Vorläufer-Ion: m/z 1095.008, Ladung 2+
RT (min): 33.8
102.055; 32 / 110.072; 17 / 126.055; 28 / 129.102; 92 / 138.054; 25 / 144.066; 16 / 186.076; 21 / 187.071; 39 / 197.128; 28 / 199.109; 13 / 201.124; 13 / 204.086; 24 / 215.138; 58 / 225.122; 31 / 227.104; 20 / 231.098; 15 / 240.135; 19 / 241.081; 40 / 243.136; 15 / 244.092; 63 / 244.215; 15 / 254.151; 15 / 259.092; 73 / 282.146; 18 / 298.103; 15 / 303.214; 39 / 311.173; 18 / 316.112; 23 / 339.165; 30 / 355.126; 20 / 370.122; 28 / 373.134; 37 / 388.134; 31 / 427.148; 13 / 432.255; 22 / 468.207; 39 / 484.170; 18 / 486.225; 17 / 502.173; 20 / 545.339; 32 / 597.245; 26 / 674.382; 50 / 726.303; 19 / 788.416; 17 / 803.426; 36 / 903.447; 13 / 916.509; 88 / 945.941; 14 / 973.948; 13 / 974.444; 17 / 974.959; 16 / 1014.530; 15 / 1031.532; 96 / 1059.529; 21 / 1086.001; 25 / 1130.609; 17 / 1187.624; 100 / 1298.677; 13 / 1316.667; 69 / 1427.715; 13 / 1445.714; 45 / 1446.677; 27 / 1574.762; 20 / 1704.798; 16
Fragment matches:
102.055: a1
129.102: y1-H2O
187.071: GE internal
215.138: a2
225.122: b2-H2O
231.098: EE-CO internal
241.081: EE-H2O internal
243.136: b2
244.092: GGE internal
259.092: EE internal
282.146: b3-H2O
298.103: GEE-H2O internal
303.214: y2
316.112: GEE internal
339.165: b4-H2O
370.122: EEE-H2O internal
373.134: GGEE internal
388.134: EEE internal
432.255: y3
468.207: b5-H2O
486.225: b5
545.339: y4
597.245: b6-H2O
674.382: y5
726.303: b7-H2O
803.426: y6
916.509: y7
973.948: y17++
974.444: y17++ iso1
1031.532: y8
1086.001: precursor-H2O++
1130.609: y9
1187.624: y10
1298.677: y11-H2O
1316.667: y11
1427.715: y12-H2O
1445.714: y12
1574.762: y13
What it could be:
#1 ELGGEEEEEGVDLEELERK, probability 99%
Mods: none
Monoisotopic mass: 2188.0019 Da
Intensity explained: 75%
Bonds covered: 14 of 18
Neutral mass: 2188.001 Da

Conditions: The specimen is from Diaphorina citri. There was no protease digestion in this experiment. Data acquired on Orbitrap Fusion Lumos.